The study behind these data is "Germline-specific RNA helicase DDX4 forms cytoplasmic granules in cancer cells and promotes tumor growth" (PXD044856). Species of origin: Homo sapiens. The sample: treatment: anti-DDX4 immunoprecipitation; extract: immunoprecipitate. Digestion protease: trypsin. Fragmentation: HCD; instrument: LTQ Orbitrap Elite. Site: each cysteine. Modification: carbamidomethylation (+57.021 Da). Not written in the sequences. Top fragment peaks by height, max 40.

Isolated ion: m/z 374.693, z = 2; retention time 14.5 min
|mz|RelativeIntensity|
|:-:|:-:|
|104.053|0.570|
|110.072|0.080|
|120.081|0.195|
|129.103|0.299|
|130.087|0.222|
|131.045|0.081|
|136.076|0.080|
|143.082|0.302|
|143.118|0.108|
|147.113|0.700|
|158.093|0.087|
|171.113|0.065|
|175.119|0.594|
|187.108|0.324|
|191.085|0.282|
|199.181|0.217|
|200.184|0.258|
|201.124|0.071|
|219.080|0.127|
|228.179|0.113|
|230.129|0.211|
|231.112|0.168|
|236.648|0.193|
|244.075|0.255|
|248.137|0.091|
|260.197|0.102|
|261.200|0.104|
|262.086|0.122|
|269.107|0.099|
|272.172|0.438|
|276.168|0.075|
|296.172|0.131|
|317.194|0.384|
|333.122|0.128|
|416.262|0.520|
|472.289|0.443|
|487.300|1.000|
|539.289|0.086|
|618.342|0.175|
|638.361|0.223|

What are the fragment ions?
y1+ = 175.119; y3+ = 317.194; y4+ = 416.262; y5+ = 487.300; y6+ = 618.342; b1+ = 131.045; b2+ = 262.086; b3+ = 333.122; y1-NH3+ = 158.093; b2-H2O+ = 244.075; internal AA = 143.082; internal AV-CO = 143.118; internal AV = 171.113; imm. M = 104.053

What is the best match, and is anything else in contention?
(+43.01)-SMAVAAR, 90%

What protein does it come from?
VPS10 domain-containing receptor SorCS1 (SORCS1, Q8WY21), residues 98 to 104; the same sequence is also encoded elsewhere (other genes: 1).

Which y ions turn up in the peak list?
y1, y3, y4, y5 and y6.

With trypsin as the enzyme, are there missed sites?
Count: 0.